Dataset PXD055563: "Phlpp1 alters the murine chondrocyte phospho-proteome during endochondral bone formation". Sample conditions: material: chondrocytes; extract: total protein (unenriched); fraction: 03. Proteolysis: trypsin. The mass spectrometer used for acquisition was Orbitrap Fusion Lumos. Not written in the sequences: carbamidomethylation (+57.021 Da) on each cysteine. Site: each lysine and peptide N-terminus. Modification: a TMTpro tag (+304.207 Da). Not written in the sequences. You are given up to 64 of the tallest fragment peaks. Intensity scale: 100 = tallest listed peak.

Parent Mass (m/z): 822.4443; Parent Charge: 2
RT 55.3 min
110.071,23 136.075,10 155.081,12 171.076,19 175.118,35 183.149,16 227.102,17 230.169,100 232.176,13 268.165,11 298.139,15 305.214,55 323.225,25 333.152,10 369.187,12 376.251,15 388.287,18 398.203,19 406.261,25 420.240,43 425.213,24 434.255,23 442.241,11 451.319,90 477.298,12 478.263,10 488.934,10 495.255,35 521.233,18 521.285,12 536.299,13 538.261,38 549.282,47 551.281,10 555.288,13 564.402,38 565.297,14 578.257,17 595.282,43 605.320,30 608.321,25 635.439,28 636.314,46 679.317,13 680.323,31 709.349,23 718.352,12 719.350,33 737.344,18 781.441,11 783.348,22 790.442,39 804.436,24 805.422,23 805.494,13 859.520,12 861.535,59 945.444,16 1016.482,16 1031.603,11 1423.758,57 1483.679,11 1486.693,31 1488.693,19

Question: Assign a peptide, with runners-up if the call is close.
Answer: EDSM[+15.9949]PEALK
Posterior probability: 99%
Other possibilities: nothing close

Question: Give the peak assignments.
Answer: 451.319 = y1 | 861.535 = y5 | 305.214 = whole tag | 549.282 = b2 | 636.314 = b3 | 790.442 = p-CH4SO++ | 564.402 = y2 | 719.350 = b4-CH4SO | 635.439 = y3 | 406.261 = a1 | 608.321 = a3 | 434.255 = b1 | 783.348 = b4 | 1016.482 = b7-CH4SO | 945.444 = b6-CH4SO | 298.139 = int PEA | 521.285 = a2 | 1031.603 = y7-CH4SO

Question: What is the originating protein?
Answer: FERM, ARHGEF and pleckstrin domain-containing protein 1 (Farp1, F8VPU2), residues 575 to 583.

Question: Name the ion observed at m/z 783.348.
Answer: The ion b4 accounts for m/z 783.348: the first 4 residues (EDSM), charge 1+.